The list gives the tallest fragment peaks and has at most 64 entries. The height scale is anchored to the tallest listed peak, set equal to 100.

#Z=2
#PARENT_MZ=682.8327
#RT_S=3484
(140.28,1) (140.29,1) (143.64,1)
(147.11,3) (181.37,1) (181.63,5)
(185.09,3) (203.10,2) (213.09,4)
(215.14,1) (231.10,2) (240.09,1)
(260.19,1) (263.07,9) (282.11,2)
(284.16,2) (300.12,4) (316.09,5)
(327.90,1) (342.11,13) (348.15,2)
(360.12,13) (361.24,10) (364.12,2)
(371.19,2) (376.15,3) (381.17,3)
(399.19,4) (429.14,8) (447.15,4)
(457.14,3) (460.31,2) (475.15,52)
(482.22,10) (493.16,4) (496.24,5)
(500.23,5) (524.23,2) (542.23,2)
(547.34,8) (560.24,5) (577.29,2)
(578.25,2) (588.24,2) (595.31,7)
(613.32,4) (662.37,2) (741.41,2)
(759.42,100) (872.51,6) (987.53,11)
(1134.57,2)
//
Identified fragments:
759.42: y_7
475.15: b_4-18
360.12: b_3-18
987.53: y_9
361.24: y_3
263.07: int(M[Oxidation]D)
547.34: y_5
872.51: y_8
500.23: int(PDSVT)
300.12: int(PDS)
493.16: b_4
613.32: int(PDSVTI)
213.09: b_2-18
399.19: int(PDSV)
376.15: int(M[Oxidation]DI)
147.11: y_1
1134.57: y_10
364.12: int(TM[Oxidation]D)
662.37: y_6
282.11: int(PDS-18)
460.31: y_4
741.41: y_7-18
231.10: b_2
588.24: b_5-18
203.10: a_2
260.19: y_2
215.14: int(TI)
Suggested sequence: ETM[Oxidation]DIPDSVTIK, probability 0.99
Theoretical neutral mass: 1363.6541 Da; Precursor error: -2.4 ppm; Intensity explained: 74%; Precursor neutral mass: 1363.651 Da; Cleavage: one end was not made by the enzyme; Residues the ladder does not order: E1-T2

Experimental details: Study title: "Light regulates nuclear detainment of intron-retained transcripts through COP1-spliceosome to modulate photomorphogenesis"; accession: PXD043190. The sample material stems from Arabidopsis thaliana. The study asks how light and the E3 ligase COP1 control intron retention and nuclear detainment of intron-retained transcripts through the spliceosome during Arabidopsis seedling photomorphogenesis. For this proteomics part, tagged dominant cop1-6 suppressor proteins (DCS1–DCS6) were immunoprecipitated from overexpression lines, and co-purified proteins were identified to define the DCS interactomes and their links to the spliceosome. Cleavage enzyme: trypsin. Tandem mass spectra were obtained on Orbitrap Fusion by means of HCD fragmentation.